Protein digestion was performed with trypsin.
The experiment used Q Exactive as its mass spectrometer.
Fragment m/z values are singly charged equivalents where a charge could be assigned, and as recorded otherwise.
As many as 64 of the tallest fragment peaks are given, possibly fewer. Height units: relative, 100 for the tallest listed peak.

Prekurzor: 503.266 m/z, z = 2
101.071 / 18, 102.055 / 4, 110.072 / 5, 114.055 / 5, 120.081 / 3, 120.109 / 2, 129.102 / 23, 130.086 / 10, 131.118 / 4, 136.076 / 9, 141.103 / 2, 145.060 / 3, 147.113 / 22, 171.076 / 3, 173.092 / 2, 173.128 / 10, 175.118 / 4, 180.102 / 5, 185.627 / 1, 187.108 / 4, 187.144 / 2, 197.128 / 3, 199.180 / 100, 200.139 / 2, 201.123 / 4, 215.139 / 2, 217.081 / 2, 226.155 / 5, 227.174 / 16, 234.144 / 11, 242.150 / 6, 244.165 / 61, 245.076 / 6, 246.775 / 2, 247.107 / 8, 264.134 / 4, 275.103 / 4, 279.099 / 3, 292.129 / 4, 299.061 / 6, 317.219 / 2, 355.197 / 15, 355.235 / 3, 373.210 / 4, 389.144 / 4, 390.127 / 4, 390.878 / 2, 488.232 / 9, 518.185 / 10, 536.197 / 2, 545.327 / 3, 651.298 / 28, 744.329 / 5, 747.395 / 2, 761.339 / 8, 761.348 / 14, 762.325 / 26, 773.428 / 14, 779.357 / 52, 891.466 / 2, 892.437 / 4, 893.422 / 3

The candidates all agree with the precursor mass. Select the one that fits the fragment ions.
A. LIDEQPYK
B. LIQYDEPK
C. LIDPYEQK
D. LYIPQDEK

The peptide is LIQYDEPK (B).

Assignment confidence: 99%
Peak labels:
Imm-Q	101.071
Imm-E	102.055
y1-H2O+	129.102
y1-NH3+	130.086
Imm-Y	136.076
y1+	147.113
a2+	199.180
int. DE-CO	217.081
y2-H2O+	226.155
b2+	227.174
int. IQ	242.150
y2+	244.165
int. DE	245.076
int. QY-CO	264.134
int. YD	279.099
int. QY	292.129
y3-H2O+	355.197
b3+	355.235
y3+	373.210
y4+	488.232
int. QYDE	536.197
y5+	651.298
y6-H2O+	761.348
y6-NH3+	762.325
y6+	779.357
y7+	892.437